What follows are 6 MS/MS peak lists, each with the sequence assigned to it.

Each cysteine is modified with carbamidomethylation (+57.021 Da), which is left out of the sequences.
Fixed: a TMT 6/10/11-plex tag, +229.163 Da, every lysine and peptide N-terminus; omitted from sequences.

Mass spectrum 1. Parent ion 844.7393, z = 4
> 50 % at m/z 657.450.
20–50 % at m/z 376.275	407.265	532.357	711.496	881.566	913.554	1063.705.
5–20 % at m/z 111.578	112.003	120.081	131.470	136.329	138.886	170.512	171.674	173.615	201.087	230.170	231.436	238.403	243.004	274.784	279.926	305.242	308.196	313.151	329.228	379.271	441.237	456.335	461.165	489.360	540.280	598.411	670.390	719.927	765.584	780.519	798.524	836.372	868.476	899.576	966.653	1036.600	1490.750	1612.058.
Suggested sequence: LIAALSTPSQQVQESVASCLPPLVPAIK 90%
Fragment ions:
tag ion 230.170
LPP internal 308.196
PSQ internal 313.151
y4^2+ 329.228
y1 376.275
PPLV internal 407.265
b2 456.335
y2 489.360
y8^2+ 532.357
PSQQV internal 540.280
b4 598.411
y4 657.450
b5 711.496
b6-H2O 780.519
b6 798.524
b7-H2O 881.566
b7 899.576
y7 966.653
y8 1063.705

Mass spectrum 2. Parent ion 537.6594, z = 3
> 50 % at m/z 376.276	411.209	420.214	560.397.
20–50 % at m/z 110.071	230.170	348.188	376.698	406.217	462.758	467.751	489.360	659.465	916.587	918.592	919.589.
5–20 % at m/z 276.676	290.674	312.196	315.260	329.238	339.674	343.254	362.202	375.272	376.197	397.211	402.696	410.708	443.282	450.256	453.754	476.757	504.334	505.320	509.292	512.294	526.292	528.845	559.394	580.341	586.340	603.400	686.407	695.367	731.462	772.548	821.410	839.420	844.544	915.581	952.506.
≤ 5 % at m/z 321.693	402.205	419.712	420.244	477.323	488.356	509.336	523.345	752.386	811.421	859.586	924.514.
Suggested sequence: VNHDGSLVALK 99%
Fragment ions:
immonium H 110.071
tag ion 230.170
b3^2+ 290.674
b1 329.238
b4-NH3^2+ 339.674
b4^2+ 348.188
y1 376.276
b5^2+ 376.698
b6-H2O^2+ 411.209
b6^2+ 420.214
b2 443.282
b7-H2O^2+ 467.751
b7^2+ 476.757
y2 489.360
b8^2+ 526.292
y3 560.397
b3 580.341
y4 659.465
b4 695.367
b5 752.386
y5 772.548
a6 811.421
b6-H2O 821.410
b6 839.420
y6 859.586
a7 924.514
b7 952.506

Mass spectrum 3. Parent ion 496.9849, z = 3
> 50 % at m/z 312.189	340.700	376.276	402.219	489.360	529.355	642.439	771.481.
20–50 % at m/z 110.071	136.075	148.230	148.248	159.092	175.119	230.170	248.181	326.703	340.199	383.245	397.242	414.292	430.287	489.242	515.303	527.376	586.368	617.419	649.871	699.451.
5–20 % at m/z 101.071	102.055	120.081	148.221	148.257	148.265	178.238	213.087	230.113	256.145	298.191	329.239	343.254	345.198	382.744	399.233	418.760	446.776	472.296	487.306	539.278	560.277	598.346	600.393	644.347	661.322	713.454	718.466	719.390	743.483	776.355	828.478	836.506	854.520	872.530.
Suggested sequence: VTVLETQLK 99%
Fragment ions:
immonium Q 101.071
immonium E 102.055
tag ion 230.170
b1 329.239
y1 376.276
b2 430.287
y2 489.360
b3 529.355
y3-NH3 600.393
y3 617.419
b4 642.439
y4 718.466
a5 743.483
b5 771.481
b6-H2O 854.520
b6 872.530
Probably co-isolated: DGIEELASHPLDHHLIQLGR (5+, m/z 496.67): y1 175.119, b2 402.219, b3 515.303, y5 586.368, b4 644.347, y6 699.451, y7 836.506

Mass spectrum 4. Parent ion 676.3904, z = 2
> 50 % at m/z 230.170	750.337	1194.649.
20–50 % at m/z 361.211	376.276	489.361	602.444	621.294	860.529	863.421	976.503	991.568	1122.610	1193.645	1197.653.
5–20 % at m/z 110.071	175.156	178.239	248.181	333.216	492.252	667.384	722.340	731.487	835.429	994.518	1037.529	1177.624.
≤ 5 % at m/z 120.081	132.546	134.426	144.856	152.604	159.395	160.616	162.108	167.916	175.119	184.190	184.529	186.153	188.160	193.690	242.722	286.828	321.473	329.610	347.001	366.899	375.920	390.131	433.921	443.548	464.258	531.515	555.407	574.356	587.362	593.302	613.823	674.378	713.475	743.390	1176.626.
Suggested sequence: MMEEILK 99%
Fragment ions:
tag ion 230.170
a1 333.216
b1 361.211
y1 376.276
MEE internal 390.131
a2 464.258
y2 489.361
b2 492.252
a3 593.302
y3 602.444
b3 621.294
precursor-H2O^2+ 667.384
y4-H2O 713.475
a4 722.340
y4 731.487
b4 750.337
a5 835.429
y5 860.529
b5 863.421
b6 976.503
y6 991.568

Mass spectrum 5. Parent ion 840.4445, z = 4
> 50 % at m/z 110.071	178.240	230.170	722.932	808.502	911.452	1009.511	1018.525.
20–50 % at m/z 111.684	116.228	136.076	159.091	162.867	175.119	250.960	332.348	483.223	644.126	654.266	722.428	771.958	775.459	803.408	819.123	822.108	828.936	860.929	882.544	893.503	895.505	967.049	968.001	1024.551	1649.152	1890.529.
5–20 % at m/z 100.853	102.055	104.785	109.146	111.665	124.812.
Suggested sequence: VFALDQNM(ox)RPSTDTLTVTVENSHGLLVR 90%
Fragment ions:
immonium E 102.055
immonium H 110.071
y1 175.119
tag ion 230.170
b5 775.459
b12^2+ 803.408
b13^2+ 860.929
y8 895.505
b14^2+ 911.452
b15^2+ 968.001
b16-H2O^2+ 1009.511
b16^2+ 1018.525
y9 1024.551

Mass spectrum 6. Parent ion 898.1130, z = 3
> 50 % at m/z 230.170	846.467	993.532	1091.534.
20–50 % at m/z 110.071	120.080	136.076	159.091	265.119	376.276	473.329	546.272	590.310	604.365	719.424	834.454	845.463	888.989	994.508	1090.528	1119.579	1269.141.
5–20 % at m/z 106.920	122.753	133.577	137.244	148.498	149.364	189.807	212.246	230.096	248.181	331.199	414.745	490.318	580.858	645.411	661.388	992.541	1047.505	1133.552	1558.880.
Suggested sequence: AGFVGGQFWSAYTPCDTQNK 90%
Fragment ions:
immonium F 120.080
immonium Y 136.076
immonium W 159.091
tag ion 230.170
YT internal 265.119
y1 376.276
y2 490.318
y7^2+ 546.272
b4 604.365
b5 661.388
y4 719.424
y5 834.454
b7 846.467
b8 993.532
y7 1091.534

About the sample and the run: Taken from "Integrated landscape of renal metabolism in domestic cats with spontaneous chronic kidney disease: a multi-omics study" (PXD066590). Species: Felis catus. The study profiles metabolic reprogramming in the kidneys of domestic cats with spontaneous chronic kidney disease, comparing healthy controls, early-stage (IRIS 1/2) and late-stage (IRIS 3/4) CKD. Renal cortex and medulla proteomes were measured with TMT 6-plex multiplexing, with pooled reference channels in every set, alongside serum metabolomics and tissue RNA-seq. Sample conditions: material: kidney medulla. Digestion was done with trypsin. The instrument was Orbitrap Fusion Lumos.